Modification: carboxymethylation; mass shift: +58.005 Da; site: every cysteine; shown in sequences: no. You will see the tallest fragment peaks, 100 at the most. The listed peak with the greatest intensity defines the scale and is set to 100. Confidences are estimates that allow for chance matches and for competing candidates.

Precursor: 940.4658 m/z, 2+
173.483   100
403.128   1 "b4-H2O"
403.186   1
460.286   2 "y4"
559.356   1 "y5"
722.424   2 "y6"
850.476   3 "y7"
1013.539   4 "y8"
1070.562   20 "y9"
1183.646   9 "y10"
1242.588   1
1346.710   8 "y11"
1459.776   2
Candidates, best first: {"MDSSLYLGYQYVTALR": 0.99}
Modifications: none
Calculated monoisotopic mass: 1878.9186 Da
Bonds covered: 8 of 15
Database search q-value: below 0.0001

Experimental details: Organism of origin: Sus scrofa. Sample details: material: vocal fold; treatment: native (not decellularized). Proteins were subjected to digestion with trypsin. Measurements were performed with Orbitrap Fusion as the instrument.